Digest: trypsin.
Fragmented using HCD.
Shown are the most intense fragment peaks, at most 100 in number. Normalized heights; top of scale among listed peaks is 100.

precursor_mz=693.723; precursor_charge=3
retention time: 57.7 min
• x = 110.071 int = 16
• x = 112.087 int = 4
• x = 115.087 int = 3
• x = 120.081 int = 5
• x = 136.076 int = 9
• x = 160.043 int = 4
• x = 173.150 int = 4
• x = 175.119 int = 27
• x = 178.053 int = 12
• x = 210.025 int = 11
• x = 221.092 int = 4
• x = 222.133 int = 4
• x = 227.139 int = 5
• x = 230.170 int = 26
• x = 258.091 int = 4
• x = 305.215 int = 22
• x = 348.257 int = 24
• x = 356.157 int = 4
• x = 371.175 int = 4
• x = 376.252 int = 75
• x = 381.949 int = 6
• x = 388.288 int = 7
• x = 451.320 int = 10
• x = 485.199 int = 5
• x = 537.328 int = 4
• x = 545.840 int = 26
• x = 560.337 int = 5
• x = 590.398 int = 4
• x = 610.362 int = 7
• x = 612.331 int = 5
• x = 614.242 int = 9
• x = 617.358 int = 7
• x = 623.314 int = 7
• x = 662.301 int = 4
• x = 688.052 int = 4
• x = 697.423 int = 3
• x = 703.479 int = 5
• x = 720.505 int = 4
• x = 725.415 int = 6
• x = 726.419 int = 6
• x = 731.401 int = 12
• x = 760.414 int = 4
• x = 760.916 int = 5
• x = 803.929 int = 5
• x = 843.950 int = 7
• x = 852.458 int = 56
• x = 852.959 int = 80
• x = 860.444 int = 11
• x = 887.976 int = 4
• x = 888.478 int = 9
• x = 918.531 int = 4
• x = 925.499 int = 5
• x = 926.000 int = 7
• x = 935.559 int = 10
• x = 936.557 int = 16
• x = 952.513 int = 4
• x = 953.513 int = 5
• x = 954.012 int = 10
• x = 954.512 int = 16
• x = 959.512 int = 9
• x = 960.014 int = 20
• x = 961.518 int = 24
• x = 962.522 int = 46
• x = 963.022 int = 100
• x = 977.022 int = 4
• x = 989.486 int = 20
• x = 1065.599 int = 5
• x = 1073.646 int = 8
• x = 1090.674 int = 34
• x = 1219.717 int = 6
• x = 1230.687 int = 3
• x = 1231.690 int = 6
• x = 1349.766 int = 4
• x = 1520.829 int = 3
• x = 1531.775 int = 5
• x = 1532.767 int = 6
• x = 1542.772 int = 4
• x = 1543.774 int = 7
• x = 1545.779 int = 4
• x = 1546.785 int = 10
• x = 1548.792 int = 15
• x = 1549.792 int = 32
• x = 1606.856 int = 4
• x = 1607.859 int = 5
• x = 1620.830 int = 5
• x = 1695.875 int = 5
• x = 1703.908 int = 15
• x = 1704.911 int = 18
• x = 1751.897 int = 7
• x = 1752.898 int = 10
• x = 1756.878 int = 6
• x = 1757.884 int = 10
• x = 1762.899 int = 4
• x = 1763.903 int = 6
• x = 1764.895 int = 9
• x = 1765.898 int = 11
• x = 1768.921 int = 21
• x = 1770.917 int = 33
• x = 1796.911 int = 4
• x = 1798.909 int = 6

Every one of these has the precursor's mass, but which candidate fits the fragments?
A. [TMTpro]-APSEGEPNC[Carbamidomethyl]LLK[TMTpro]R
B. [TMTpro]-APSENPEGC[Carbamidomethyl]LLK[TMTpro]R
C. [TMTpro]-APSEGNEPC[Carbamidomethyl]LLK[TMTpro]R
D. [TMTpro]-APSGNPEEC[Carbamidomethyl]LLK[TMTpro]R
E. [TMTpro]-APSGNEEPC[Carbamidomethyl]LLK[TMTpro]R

Option E: [TMTpro]-APSGNEEPC[Carbamidomethyl]LLK[TMTpro]R.

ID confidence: 0.99
Assignments:
112.087	imm R-NH3
175.119	y1
305.215	whole tag
348.257	a1
356.157	PSGN internal
371.175	PC[Carbamidomethyl]L internal
376.252	b1
485.199	PSGNE internal
537.328	y6-NH3²⁺
545.840	y6²⁺
560.337	b3
590.398	y2-NH3
610.362	y7²⁺
614.242	PSGNEE internal
617.358	b4
688.052	precursor-NH3³⁺
703.479	y3-NH3
720.505	y3
731.401	b5
760.414	y10²⁺
760.916	y10²⁺+i
803.929	y11²⁺
843.950	y12-NH3²⁺
852.458	y12²⁺
852.959	y12²⁺+i
860.444	b6
989.486	b7
1073.646	y6-NH3
1090.674	y6
1219.717	y7
1606.856	y11
1607.859	y11+i
1703.908	y12
1704.911	y12+i